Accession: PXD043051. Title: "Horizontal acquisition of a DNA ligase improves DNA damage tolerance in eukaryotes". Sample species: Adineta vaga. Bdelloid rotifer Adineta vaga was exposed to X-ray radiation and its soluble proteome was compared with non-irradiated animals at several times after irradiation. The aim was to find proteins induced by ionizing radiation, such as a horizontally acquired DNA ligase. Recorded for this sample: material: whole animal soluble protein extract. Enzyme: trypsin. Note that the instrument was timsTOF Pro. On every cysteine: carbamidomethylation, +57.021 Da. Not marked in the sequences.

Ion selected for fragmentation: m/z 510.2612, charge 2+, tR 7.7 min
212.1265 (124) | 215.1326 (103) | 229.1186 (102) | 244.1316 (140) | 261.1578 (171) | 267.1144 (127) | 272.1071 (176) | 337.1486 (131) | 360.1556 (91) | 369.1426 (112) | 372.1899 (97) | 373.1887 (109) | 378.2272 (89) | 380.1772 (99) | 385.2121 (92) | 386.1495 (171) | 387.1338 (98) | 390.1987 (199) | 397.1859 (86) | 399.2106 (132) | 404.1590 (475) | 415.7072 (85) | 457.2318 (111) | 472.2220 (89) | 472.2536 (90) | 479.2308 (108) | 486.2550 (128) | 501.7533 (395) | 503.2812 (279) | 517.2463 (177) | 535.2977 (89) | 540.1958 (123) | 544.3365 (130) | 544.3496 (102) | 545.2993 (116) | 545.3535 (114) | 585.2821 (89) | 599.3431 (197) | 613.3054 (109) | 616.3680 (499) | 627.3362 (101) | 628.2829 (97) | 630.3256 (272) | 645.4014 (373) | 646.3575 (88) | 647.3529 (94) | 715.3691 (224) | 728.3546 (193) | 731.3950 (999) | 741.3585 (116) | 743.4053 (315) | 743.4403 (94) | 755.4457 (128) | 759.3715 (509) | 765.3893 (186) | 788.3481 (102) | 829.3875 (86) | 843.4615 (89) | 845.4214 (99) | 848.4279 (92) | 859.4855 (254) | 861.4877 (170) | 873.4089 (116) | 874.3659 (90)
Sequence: CKDLLENK
Chance of being right: 99%
Close rivals: none
Formula: C42H74N12O15S
Monoisotopic mass: 1018.5117 Da
Mass error: -3.8 ppm
Intensity explained: 53%
Backbone bonds with an ion: 7 of 7
Order taken from the database: none
Ions assigned:
212.1265 (124) = ? | 215.1326 (103) = ? | 229.1186 (102) = DL internal | 244.1316 (140) = y2-17 | 261.1578 (171) = y2 | 267.1144 (127) = ? | 272.1071 (176) = b2-17 | 337.1486 (131) = ? | 360.1556 (91) = ? | 369.1426 (112) = ? | 372.1899 (97) = y3-18 | 373.1887 (109) = ? | 378.2272 (89) = ? | 380.1772 (99) = ? | 385.2121 (92) = ? | 386.1495 (171) = b3-18 | 387.1338 (98) = b3-17 | 390.1987 (199) = y3 | 397.1859 (86) = ? | 399.2106 (132) = ? | 404.1590 (475) = b3 | 415.7072 (85) = ? | 457.2318 (111) = ? | 472.2220 (89) = ? | 472.2536 (90) = ? | 479.2308 (108) = ? | 486.2550 (128) = y4-17 | 501.7533 (395) = p-17^2 | 503.2812 (279) = y4 | 517.2463 (177) = b4 | 535.2977 (89) = ? | 540.1958 (123) = ? | 544.3365 (130) = ? | 544.3496 (102) = ? | 545.2993 (116) = ? | 545.3535 (114) = ? | 585.2821 (89) = ? | 599.3431 (197) = y5-17 | 613.3054 (109) = b5-17 | 616.3680 (499) = y5 | 627.3362 (101) = ? | 628.2829 (97) = ? | 630.3256 (272) = b5 | 645.4014 (373) = ? | 646.3575 (88) = ? | 647.3529 (94) = ? | 715.3691 (224) = ? | 728.3546 (193) = ? | 731.3950 (999) = y6 | 741.3585 (116) = b6-18 | 743.4053 (315) = ? | 743.4403 (94) = ? | 755.4457 (128) = ? | 759.3715 (509) = b6 | 765.3893 (186) = ? | 788.3481 (102) = ? | 829.3875 (86) = ? | 843.4615 (89) = ? | 845.4214 (99) = a7 | 848.4279 (92) = ? | 859.4855 (254) = y7 | 861.4877 (170) = ? | 873.4089 (116) = b7 | 874.3659 (90) = ?